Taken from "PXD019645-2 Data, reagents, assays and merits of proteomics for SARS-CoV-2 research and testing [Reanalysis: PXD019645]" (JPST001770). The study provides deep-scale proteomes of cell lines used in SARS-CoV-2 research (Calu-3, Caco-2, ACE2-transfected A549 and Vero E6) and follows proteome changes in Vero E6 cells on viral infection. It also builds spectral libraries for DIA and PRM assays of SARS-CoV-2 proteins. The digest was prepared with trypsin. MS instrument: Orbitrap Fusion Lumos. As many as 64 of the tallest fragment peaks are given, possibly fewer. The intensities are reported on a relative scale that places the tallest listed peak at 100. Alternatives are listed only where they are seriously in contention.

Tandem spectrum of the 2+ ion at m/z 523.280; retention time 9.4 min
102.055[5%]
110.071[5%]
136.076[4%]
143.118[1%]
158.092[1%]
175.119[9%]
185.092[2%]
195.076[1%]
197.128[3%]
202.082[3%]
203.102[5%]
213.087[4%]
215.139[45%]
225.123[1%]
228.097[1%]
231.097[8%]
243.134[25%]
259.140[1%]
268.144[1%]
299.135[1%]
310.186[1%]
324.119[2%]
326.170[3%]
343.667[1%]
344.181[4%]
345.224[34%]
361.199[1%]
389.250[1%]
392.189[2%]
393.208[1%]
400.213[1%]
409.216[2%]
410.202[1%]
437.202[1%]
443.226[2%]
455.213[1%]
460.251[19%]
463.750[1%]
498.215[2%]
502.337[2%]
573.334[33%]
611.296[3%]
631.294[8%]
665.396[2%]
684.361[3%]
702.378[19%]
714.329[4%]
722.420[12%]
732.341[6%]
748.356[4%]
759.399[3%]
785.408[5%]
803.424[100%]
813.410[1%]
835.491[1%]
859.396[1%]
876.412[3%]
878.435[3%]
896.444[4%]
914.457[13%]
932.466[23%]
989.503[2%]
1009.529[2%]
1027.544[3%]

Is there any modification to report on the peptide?
None to report.

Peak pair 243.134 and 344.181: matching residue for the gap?
The match is threonine (T): gap 101.047, residue mass 101.048.

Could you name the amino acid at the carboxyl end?
Arginine, R.

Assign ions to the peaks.
175.119 y1+ | 345.224 y3+ | 460.251 y4+ | 573.334 y5+ | 702.378 y6+ | 803.424 y7+ | 932.466 y8+ | 243.134 b2+ | 344.181 b3+ | 158.092 y1-NH3+ | 443.226 y4-NH3+ | 684.361 y6-H2O+ | 785.408 y7-H2O+ | 393.208 y7-H2O++ | 914.457 y8-H2O+ | 225.123 b2-H2O+ | 326.170 b3-H2O+ | 455.213 b4-H2O+ | 215.139 a2+ | 203.102 internal-ET-CO | 213.087 internal-ET-H2O | 231.097 internal-ET | 102.055 Imm-E

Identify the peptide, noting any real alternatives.
LETELDGLR
Chance of being right: 99%

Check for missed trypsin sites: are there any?
No missed cleavages.